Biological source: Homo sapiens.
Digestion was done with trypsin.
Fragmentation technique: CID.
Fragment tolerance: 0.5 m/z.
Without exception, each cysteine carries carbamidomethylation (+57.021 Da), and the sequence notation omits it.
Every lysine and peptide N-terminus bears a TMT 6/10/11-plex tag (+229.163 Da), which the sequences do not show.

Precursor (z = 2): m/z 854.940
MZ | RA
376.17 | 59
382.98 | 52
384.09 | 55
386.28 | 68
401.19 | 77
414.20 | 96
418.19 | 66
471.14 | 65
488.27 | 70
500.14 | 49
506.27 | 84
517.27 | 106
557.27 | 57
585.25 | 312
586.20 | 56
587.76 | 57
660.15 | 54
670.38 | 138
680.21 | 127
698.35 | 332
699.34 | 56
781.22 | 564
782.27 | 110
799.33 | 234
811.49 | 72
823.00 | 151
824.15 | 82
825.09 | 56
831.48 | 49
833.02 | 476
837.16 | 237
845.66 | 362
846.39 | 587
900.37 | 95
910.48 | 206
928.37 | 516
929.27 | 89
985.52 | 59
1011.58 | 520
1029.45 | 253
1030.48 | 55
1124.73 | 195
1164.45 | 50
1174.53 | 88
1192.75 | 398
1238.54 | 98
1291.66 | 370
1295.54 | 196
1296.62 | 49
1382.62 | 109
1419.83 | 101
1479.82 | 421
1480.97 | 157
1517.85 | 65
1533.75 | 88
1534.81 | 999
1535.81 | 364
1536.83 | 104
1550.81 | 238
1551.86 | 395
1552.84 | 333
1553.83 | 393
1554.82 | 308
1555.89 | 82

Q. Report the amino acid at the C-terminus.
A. R, that is, arginine.

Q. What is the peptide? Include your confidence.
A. PSGNLTETYVQDR (99%)

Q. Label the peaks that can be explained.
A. 386.28 = a2, 401.19 = y3-NH3, 414.20 = b2, 418.19 = y3, 471.14 = b3, 500.14 = y4-NH3, 506.27 = y8^2, 517.27 = y4, 557.27 = a4, 585.25 = b4, 586.20 = b4 iso1, 670.38 = a5, 680.21 = y5, 698.35 = b5, 699.34 = b5 iso1, 781.22 = y6, 782.27 = y6 iso1, 799.33 = b6, 845.66 = prec-H2O^2, 900.37 = a7, 910.48 = y7 or b7-H2O, 928.37 = b7, 929.27 = b7 iso1, 1011.58 = y8, 1029.45 = b8, 1030.48 = b8 iso1, 1124.73 = y9, 1164.45 = a9, 1174.53 = b9-H2O, 1192.75 = b9, 1238.54 = y10, 1291.66 = b10, 1295.54 = y11, 1296.62 = y11 iso1, 1382.62 = y12, 1419.83 = b11, 1517.85 = b12-NH3, 1534.81 = b12, 1535.81 = b12 iso1

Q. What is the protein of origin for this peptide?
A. Filamin-A (FLNA, P21333), residues 1300 to 1312.

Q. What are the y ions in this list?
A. y3, y4, y5, y6, y8, y9, y10, y11 and y12.

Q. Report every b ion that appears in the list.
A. b2, b3, b4, b5, b6, b7, b8, b9, b10, b11 and b12.

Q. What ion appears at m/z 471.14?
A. The ion at m/z 471.14 is b3, corresponding to the first 3 residues (PSG), charge 1+.